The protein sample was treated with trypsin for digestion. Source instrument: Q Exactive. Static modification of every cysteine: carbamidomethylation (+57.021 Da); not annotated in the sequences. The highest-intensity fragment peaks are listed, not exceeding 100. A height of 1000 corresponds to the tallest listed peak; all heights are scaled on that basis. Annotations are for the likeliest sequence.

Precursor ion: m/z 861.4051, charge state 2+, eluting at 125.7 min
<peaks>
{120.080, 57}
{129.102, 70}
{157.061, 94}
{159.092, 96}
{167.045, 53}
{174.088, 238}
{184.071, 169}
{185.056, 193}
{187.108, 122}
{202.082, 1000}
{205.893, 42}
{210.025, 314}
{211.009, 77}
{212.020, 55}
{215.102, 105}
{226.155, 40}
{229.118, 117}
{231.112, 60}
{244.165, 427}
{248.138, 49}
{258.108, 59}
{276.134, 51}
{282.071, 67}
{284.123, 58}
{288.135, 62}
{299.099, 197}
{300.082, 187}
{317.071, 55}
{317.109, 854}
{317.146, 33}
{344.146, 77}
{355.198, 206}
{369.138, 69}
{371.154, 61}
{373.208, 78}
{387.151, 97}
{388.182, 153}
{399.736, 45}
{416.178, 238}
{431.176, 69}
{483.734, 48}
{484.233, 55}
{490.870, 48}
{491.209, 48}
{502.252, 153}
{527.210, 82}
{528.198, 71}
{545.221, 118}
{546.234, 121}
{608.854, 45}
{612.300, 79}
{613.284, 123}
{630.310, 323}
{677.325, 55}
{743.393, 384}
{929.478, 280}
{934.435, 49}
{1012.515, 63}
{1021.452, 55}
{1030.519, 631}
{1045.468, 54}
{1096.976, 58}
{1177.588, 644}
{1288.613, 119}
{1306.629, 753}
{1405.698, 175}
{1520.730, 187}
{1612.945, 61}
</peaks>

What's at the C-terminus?
Lysine, K.

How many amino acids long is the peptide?
14 residues in total.

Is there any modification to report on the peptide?
No, none to report.

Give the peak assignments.
- y2, 244.165
- y3, 373.208
- y4, 502.252
- y5, 630.310
- y6, 743.393
- y7, 929.478
- y8, 1030.519
- y9, 1177.588
- y10, 1306.629
- y11, 1405.698
- y12, 1520.730
- b2, 202.082
- b3, 317.109
- b4, 416.178
- b5, 545.221
- y1-H2O, 129.102
- y2-H2O, 226.155
- y3-H2O, 355.198
- y5-H2O, 612.300
- y5-NH3, 613.284
- y8-H2O, 1012.515
- y10-H2O, 1288.613
- b2-H2O, 184.071
- b2-NH3, 185.056
- b3-H2O, 299.099
- b3-NH3, 300.082
- b5-H2O, 527.210
- b5-NH3, 528.198
- a2, 174.088
- a4, 388.182
- internal-DV-CO, 187.108
- internal-DV, 215.102
- internal-VE, 229.118
- internal-QE, 258.108
- internal-TW, 288.135
- internal-DVE, 344.146
- internal-QEE-H2O, 369.138
- internal-QEE, 387.151
- internal-SDVE, 431.176
- immonium F, 120.080
- immonium W, 159.092

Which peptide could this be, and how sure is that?
NSDVEFTWLQEEPK (near certain)

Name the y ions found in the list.
y2, y3, y4, y5, y6, y7, y8, y9, y10, y11 and y12.

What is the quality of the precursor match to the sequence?
theoretical_mz=861.4045; error=+0.7 ppm.